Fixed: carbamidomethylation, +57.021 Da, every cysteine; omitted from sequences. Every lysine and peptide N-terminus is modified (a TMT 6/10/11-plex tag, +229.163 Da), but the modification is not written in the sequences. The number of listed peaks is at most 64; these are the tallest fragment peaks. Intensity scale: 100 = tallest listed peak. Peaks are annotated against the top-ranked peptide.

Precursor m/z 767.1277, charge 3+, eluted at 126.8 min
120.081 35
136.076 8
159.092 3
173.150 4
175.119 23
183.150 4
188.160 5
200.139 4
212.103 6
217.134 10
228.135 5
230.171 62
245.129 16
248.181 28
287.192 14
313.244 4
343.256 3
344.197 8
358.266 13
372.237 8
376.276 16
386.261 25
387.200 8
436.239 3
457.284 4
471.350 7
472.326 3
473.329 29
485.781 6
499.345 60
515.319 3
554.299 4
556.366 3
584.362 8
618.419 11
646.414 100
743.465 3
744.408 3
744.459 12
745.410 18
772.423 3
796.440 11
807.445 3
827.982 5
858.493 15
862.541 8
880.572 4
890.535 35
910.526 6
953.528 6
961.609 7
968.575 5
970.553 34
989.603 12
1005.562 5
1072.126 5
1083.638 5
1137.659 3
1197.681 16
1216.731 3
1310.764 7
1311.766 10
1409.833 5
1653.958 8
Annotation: 175.119 -> y1 +R; 387.200 -> y3 +PD; 744.459 -> y4 +K; 970.553 -> y6 +PE; 485.781 -> y6^2; 1083.638 -> y7 +L; 1197.681 -> y8 +N; 1310.764 -> y9 +L; 1409.833 -> y10 +V; 1653.958 -> y12 +PF; 287.192 -> b1 +G; 386.261 -> b2 +V; 499.345 -> b3 +L; 646.414 -> b4 +F; 743.465 -> b5 +P; 890.535 -> b6 +F; 989.603 -> b7 +V; 1216.731 -> b9 +LN; 953.528 -> y6-17; 358.266 -> a2; 471.350 -> a3; 618.419 -> a4; 862.541 -> a6; 961.609 -> a7; 200.139 -> internal LN-28; 217.134 -> internal FP-28; 228.135 -> internal LN; 245.129 -> internal FP; 344.197 -> internal PFV; 457.284 -> internal VLFP; 584.362 -> internal PEK; 796.440 -> internal PEKPD; 120.081 -> immonium F; 230.171 -> whole tag; 1311.766 -> y9 isotope
Peptide candidates:
- GVLFPFVLNLPEKPDR (confidence 99%)
PTMs: only the fixed ones | Elemental formula: C104[13C]8H177N23[15N]2O26 | Cleavages seen: 13 of 15 | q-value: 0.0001 | From protein: Kelch repeat and BTB domain-containing protein 11 (Kbtbd11, Q8BNW9) | Location: 612-627 | Species: Mus musculus | Order not fixed by the main ion series: P11-E12, P14-D15

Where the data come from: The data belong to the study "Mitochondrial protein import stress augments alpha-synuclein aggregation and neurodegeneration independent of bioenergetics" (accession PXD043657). Species sampled: Mus musculus. Sample conditions: material: spinal cord, Triton X-100 insoluble fraction; extract: 0.5% Triton X-100 insoluble fraction. The sample was digested using trypsin. Instrument for these spectra: Orbitrap Fusion Lumos.